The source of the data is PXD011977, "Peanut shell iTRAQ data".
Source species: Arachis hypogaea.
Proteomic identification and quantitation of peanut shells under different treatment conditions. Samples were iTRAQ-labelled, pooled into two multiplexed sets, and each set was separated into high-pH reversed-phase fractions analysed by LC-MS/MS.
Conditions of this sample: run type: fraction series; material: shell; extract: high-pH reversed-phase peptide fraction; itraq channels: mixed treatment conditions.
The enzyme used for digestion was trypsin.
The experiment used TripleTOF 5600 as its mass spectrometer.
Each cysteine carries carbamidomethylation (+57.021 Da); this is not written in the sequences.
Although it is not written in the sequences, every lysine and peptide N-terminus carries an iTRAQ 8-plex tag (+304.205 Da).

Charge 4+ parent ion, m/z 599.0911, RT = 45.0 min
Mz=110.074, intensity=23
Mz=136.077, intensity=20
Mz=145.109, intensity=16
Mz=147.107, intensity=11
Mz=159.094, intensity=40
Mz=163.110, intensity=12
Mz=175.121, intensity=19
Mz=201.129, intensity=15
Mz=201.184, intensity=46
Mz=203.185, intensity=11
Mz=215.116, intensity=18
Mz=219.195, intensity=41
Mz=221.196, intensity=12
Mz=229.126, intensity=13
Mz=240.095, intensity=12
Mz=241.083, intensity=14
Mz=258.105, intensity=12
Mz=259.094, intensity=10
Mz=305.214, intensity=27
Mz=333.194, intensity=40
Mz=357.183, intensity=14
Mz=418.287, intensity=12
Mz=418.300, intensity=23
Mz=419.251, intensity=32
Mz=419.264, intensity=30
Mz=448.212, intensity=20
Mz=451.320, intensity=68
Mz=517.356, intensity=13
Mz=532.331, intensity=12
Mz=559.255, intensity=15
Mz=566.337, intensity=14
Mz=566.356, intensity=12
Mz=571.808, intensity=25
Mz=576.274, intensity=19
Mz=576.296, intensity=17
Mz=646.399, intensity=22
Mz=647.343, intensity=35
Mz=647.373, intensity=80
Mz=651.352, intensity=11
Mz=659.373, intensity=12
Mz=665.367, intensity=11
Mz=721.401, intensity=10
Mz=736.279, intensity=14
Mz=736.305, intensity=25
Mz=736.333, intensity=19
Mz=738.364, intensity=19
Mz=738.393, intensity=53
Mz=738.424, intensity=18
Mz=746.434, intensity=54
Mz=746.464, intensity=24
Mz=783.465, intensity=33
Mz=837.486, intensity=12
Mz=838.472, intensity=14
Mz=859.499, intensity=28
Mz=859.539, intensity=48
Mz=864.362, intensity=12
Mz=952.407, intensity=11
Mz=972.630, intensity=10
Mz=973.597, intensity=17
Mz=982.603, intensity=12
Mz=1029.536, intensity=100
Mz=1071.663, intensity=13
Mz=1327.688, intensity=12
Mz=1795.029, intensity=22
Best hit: NIDVLLVEQEVVGDDK (0.99)
Formula: C91[13C]14H177N25[15N]2O35 | Precursor mass error: +1.8 ppm | Explained intensity: 24% | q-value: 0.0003 | Observed mass: 2392.335 Da | Order not fixed by the main ion series: L5-V7, E8-V12, G13-D14
Peak labels:
305.214 tag ion
419.251 b1
451.320 y1
532.331 b2
566.337 y2
647.373 b3
738.393 y4
746.434 b4
1071.663 b7